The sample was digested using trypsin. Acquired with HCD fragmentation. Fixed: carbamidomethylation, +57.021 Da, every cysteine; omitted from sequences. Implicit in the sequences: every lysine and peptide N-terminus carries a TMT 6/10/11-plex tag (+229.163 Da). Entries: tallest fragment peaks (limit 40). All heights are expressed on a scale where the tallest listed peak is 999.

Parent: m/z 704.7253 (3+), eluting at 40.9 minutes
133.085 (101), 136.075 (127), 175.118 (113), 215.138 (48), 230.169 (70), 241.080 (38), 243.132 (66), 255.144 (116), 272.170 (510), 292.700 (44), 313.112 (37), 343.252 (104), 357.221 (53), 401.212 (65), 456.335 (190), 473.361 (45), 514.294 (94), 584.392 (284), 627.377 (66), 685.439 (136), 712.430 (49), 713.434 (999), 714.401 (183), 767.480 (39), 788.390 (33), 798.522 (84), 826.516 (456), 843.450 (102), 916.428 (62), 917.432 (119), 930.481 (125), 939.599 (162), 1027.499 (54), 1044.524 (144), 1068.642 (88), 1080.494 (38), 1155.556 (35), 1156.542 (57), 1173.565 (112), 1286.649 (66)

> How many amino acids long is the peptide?
16 residues long.

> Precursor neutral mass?
2111.154 Da, where the mass equals 3 times (m/z − 1.00728).

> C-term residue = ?
Residue: arginine (R).

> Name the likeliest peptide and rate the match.
LLQEILENSESLLEPR
Probability: 99%
Alternatives: none in contention

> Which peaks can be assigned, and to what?
y1 (175.118); y2 (272.170); y3 (401.212); y4 (514.294); y5 (627.377); y7 (843.450); y8 (930.481); y9 (1044.524); y10 (1173.565); y11 (1286.649); b1 (343.252); b2 (456.335); b3 (584.392); b4 (713.434); b5 (826.516); b6 (939.599); b7 (1068.642); y2-NH3 (255.144); y9-NH3 (1027.499); y10-H2O (1155.556); y10-NH3 (1156.542); a4 (685.439); a5 (798.522); EI-CO internal (215.138); EI internal (243.132); cleaved tag (230.169)

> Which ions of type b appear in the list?
b1, b2, b3, b4, b5, b6 and b7.

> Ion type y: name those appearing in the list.
y1, y2, y3, y4, y5, y7, y8, y9, y10 and y11.

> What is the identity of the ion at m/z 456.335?
m/z 456.335 is identified as b2, representing the first 2 residues (LL), charge 1+.

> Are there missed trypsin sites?
The peptide contains none.